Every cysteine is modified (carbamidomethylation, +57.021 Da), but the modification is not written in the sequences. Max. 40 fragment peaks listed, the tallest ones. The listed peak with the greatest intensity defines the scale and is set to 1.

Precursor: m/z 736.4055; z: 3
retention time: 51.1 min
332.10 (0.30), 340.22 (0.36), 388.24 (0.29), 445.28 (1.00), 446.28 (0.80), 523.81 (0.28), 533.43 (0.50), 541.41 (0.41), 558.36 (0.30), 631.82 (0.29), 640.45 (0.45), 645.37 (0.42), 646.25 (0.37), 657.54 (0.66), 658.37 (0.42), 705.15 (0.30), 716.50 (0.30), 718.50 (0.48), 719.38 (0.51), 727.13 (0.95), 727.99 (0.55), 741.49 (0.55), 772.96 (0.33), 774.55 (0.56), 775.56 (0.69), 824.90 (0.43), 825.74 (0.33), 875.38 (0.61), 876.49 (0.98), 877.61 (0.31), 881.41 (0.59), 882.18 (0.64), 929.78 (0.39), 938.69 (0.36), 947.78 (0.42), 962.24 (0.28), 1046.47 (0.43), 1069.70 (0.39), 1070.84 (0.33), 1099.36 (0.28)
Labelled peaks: y(3) at 332.10 | y(4) at 445.28 | y(6) at 645.37 | y(7) at 774.55 | y(8) at 875.38 | b(10) at 1046.47 | b(10) 2+ at 523.81 | b(13) 2+ at 631.82 | b(18) 2+ at 882.18 | b(19) 2+ at 938.69
Peptide matches:
1. ILMHQPLGGVGGTATEISINAK, 0.90
Intensity explained: 26%; Bond coverage: 7 of 21; From protein: ATP-dependent Clp protease proteolytic subunit (clpP, U1FGU9); Position in protein: 118-139; Taxon: Cutibacterium granulosum; Order taken from the database: I1-V10, G11-T13, I17-S18, N20-K22

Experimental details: The sample derives from Cutibacterium granulosum DSM 20700. The digest was prepared with trypsin. Which instrument and fragmentation? Orbitrap Fusion Lumos and CID. Fragments were measured at unit resolution, so match them within 0.5 m/z.